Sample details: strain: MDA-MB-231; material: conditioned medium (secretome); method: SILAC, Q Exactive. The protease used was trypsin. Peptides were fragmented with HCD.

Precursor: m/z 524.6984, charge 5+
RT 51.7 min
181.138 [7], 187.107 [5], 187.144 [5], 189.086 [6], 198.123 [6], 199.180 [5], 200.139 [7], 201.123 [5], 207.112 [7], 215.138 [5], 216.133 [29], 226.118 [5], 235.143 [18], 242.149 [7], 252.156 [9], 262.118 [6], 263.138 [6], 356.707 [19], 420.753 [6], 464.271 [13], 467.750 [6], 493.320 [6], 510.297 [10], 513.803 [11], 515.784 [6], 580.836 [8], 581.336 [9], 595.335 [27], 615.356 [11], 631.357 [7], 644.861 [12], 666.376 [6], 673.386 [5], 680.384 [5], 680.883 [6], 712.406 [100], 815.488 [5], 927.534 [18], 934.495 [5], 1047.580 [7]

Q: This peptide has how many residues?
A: Residue count: 24.

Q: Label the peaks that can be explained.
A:
mz,ion
615.36,y6
712.41,y7
356.71,y7^2
420.75,y8^2
927.53,y9
464.27,y9^2
513.80,y10^2
595.34,y11^2
666.38,y13^2
189.09,b2
673.39,b6
934.50,b8
467.75,b8^2
1047.58,b9
580.84,b10^2
644.86,b11^2
680.38,b12^2
515.78,b9-NH3^2
187.11,internal VS
198.12,internal SK-H2O
216.13,internal SK
226.12,internal PGA
235.14,internal YV-CO
242.15,internal LQ
262.12,internal FN
263.14,internal YV
581.34,b10^2 isotope
680.88,b12^2 isotope

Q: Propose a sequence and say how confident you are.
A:
* STKKEVFNILQAAYVSKPGAQLAR	very high, 99%

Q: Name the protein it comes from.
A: Hepatocyte growth factor receptor (MET, P08581), residues 308 to 331.

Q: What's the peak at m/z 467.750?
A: The annotation at m/z 467.750 is b8^2, which stands for the first 8 residues (STKKEVFN), charge 2+.

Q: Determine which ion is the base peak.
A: You are looking at y7 at m/z 712.406, which corresponds to the last 7 residues (PGAQLAR), charge 1+.